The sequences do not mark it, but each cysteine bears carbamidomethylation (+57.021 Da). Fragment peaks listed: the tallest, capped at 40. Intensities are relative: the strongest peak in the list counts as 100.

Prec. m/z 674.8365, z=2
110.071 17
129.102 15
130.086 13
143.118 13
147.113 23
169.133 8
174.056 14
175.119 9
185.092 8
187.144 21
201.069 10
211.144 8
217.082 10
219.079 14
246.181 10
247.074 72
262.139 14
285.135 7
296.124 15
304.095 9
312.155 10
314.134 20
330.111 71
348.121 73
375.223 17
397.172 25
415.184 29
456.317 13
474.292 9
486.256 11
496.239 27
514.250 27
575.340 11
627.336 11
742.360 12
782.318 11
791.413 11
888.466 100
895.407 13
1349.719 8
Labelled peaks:
y(1)	147.113
y(2)	262.139
y(3)	375.223
y(4)	474.292
y(5)	575.340
y(7)	791.413
y(8)	888.466
b(2)	247.074
b(3)	348.121
y(1)-H2O	129.102
y(1)-NH3	130.086
b(3)-H2O	330.111
a(2)	219.079
internal-PS	185.092
internal-LP	211.144
internal-DT	217.082
internal-PSE-H2O	296.124
internal-PSE	314.134
internal-PSET	415.184
internal-PSETV	514.250
internal-PSETVI	627.336
Hits:
- MDTLPSETVIDK (prob. 99%)
Matched intensity: 70%
Backbone bonds with an ion: 9 of 11
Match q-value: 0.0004

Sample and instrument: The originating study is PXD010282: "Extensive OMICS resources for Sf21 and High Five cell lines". Organisms in this study: Spodoptera frugiperda and Trichoplusia ni. Sample details: strain: Sf21; material: cells; extract: tryptic peptides, high pH reversed-phase prefractionated; method: MaxQuant Andromeda peak list, HCD FTMS. Digested with trypsin. Where isotope peaks gave a fragment's charge, it was converted to its singly charged m/z.